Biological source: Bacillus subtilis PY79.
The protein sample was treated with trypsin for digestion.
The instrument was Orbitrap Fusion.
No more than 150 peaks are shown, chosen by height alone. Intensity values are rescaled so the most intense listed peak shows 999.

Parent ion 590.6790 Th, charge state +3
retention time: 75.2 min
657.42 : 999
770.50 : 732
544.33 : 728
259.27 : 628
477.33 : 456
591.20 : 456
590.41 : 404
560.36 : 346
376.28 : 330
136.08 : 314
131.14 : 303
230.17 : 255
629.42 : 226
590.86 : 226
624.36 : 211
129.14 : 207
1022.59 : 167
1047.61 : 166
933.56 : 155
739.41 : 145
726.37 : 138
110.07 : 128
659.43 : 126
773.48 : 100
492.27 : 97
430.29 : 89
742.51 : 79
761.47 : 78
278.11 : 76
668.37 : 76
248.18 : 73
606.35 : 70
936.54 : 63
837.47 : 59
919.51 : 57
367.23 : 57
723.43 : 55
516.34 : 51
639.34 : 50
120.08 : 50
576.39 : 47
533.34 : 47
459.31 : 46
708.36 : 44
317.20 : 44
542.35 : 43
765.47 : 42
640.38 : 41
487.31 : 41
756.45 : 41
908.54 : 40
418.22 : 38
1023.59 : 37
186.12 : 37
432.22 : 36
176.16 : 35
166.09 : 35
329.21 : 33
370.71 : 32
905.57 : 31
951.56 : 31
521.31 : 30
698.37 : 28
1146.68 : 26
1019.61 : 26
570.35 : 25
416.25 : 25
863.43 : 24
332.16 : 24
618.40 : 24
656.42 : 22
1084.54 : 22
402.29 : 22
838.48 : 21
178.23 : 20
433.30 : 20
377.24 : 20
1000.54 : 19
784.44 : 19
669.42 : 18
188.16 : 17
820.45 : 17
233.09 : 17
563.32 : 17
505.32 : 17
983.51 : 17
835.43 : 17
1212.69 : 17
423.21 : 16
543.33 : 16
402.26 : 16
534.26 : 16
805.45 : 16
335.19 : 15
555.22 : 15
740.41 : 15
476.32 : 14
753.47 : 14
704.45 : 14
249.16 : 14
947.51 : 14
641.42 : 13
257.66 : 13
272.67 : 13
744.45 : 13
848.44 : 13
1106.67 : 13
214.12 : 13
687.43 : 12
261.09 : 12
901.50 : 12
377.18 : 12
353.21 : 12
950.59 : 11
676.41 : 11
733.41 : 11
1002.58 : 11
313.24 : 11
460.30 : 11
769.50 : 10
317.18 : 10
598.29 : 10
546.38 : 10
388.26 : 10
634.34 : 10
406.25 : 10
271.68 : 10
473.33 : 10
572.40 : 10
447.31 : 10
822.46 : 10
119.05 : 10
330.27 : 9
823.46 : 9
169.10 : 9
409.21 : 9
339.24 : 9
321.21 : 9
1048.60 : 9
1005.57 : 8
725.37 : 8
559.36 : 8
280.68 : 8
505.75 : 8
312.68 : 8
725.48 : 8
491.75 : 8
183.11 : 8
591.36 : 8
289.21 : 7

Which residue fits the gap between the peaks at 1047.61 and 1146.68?
The gap comes to 99.07. The residue that fits is valine (V), residue mass 99.07.

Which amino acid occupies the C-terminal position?
Lysine [K].

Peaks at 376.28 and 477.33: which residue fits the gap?
A residue mass of 101.05, that of threonine (T), matches the observed gap of 101.05.

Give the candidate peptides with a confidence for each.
{"(tmt)-SLNLLYNVM(ox)TK(tmt)": "99%"}

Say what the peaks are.
376.28 y1
477.33 y2
624.36 y3
312.68 y3^2
723.43 y4
837.47 y5
1000.54 y6
317.20 b1
430.29 b2
544.33 b3
657.42 b4
770.50 b5
933.56 b6
1047.61 b7
1146.68 b8
459.31 y2-H2O
460.30 y2-NH3
560.36 y3-CH4SO
606.35 y3-H2O
280.68 y3-CH4SO^2
659.43 y4-CH4SO
353.21 y4-H2O^2
773.48 y5-CH4SO
820.45 y5-NH3
936.54 y6-CH4SO
983.51 y6-NH3
753.47 b5-NH3
289.21 a1
402.29 a2
516.34 a3
629.42 a4
742.51 a5
905.57 a6
1019.61 a7
186.12 int(NV-CO)
214.12 int(NV)
278.11 int(YN)
377.18 int(YNV)
136.08 imm Y
230.17 cleaved tag
129.14 reporter ion
131.14 reporter ion
838.48 y5 iso1

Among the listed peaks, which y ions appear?
y1, y2, y3, y4, y5 and y6.